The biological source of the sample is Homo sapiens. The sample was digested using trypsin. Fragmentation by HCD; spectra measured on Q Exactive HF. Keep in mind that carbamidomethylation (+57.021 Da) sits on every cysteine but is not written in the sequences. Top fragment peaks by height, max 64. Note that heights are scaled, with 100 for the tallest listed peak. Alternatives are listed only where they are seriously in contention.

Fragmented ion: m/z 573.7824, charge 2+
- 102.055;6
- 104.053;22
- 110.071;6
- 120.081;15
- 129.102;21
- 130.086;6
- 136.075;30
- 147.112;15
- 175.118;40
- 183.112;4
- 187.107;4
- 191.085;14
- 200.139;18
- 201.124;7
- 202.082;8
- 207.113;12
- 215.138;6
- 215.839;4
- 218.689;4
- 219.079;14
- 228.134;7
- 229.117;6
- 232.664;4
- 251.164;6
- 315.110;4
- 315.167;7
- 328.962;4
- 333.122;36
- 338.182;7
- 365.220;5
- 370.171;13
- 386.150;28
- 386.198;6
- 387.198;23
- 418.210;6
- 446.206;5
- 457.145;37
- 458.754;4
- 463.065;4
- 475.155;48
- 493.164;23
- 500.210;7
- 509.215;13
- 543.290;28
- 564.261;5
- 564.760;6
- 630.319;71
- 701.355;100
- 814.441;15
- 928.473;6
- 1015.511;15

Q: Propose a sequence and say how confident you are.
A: MSNLASGVPDR (0.99)

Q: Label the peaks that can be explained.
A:
mz,ion
104.053,M immonium
175.118,y1
191.085,a2
200.139,int(NL-CO)
202.082,int(SN)
219.079,b2
228.134,int(NL)
315.110,b3-H2O
315.167,int(SNL)
333.122,b3
370.171,y3-NH3
387.198,y3
418.210,a4
446.206,b4
500.210,b5-NH3
543.290,y5
630.319,y6
701.355,y7
814.441,y8
928.473,y9
1015.511,y10

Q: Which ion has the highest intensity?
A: m/z: 701.355 | Ion: y7 | Description: the last 7 residues (ASGVPDR), charge 1+